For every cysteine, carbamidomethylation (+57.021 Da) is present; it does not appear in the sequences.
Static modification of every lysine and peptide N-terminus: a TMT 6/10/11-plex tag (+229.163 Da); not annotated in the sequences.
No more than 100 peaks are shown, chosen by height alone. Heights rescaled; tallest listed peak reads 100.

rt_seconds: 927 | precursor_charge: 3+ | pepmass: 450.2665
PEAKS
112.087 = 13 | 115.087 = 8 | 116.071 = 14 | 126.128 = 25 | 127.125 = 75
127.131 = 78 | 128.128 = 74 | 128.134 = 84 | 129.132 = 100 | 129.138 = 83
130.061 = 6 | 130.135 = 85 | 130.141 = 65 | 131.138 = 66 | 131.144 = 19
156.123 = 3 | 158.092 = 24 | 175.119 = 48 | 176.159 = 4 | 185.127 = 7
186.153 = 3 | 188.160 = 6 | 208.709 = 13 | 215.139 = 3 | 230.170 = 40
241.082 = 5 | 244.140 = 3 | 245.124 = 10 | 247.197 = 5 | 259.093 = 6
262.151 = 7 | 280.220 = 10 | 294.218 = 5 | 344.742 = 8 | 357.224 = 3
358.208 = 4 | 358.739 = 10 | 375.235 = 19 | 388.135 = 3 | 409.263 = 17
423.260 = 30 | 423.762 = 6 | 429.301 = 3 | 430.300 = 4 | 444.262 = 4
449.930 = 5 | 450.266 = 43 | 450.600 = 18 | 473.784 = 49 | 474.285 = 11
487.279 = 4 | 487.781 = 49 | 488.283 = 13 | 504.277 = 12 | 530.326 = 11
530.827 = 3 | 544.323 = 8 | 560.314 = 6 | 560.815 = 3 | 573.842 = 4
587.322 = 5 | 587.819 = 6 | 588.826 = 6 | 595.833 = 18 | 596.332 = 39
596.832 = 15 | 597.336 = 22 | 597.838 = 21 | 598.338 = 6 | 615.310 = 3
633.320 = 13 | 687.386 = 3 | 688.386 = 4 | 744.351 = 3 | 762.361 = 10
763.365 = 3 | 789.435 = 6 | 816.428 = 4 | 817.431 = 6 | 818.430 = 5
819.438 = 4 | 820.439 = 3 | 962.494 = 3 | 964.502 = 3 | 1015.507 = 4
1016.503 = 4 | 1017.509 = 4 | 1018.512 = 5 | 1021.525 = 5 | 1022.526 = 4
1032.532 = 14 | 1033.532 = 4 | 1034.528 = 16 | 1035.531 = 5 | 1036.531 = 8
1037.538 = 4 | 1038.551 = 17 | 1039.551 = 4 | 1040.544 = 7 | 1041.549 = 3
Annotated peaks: y1 +R at 175.12; y2 +S at 262.15; y3 +L at 375.24; y4 +E at 504.28; y5 +E at 633.32; y6 +E at 762.36; b1++ +K at 294.22; b2++ +E at 358.74; b3++ +E at 423.26; b4++ +E at 487.78; b5++ +L at 544.32; y1-NH3 at 158.09; y2-H2O at 244.14; y2-NH3 at 245.12; y3-H2O at 357.22; y3-NH3 at 358.21; y5-H2O at 615.31; y6-H2O at 744.35; p-H2O+++ at 444.26; p+++ at 450.27; int. EEE at 388.14; imm R-NH3 at 112.09; intact tag at 230.17; tag reporter at 126.13; tag reporter at 127.13; tag reporter at 127.13; tag reporter at 128.13; tag reporter at 128.13; tag reporter at 129.13; tag reporter at 129.14; tag reporter at 130.14; tag reporter at 130.14; tag reporter at 131.14; tag reporter at 131.14; b3++ isotope at 423.76; p+++ isotope at 450.60; b4++ isotope at 488.28; y6 isotope at 763.37
Peptide: KEEELSR
Reliability: 0.99
Mods: only the fixed ones
Chemical formula: C52[13C]8H103N13[15N]2O19
Calculated mass: 1347.7764 Da
Cleavages seen: 6 of 6
Observed mass: 1347.778 Da

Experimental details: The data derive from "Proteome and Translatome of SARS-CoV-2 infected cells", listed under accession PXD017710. Sample source (organism): Homo sapiens. Sample conditions: run type: fraction series; material: cells; fraction: 2. Cleaved with trypsin. Fragment spectra were generated by HCD and measured on Q Exactive HF.